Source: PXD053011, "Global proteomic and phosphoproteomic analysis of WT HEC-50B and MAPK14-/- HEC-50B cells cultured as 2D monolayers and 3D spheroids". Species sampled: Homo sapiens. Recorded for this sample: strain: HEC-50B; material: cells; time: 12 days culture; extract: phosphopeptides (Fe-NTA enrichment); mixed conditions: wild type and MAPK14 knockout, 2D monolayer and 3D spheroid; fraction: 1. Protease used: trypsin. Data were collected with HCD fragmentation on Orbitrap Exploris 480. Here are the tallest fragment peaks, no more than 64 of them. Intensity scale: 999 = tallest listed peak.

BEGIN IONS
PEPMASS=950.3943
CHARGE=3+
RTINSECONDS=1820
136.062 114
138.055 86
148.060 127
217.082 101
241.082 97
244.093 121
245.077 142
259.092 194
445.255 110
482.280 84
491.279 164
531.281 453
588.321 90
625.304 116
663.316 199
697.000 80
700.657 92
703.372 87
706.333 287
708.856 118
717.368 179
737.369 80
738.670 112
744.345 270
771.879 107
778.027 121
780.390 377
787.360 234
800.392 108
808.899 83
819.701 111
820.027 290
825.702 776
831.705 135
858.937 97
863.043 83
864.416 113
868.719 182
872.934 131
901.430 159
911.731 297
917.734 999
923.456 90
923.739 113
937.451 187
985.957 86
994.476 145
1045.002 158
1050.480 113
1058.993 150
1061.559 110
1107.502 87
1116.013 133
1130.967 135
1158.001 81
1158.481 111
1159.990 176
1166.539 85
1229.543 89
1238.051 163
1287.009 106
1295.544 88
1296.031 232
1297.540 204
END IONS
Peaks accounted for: y1 +E = 148.060 | b2 +[TMTpro]-AD = 491.279 | b5^2 +RLE = 445.255 | b7 +GD = 1061.559 | b7^2 = 531.281 | b10^2 +RSE = 717.368 | y2-H2O = 259.092 | y20-H3PO4^2 = 1130.967 | b10-NH3^2 = 708.856 | b11-NH3^2 = 737.369 | b12-H3PO4^2 = 780.390 | b13-H3PO4^2 = 808.899 | b14-H3PO4^2 = 872.934 | b15-H3PO4^2 = 937.451 | b16-H3PO4^2 = 994.476 | b17-H3PO4^2 = 1058.993 | b18-H3PO4^2 = 1116.013 | b20-H3PO4^2 = 1238.051 | precursor-H3PO4^3 = 917.734
Likeliest peptide: [TMTpro]-ADRLEGDRSEGS[Phospho]GQENENEDEE - highly likely, 95%
Modified residues: a TMTpro tag on the N-terminus and phosphorylation on S12
Chemical formula: C101[13C]7H171N32[15N]2O54P
Intensity explained: 38%
Protein match: DDB1- and CUL4-associated factor 6 (DCAF6, Q58WW2)
Organism: Homo sapiens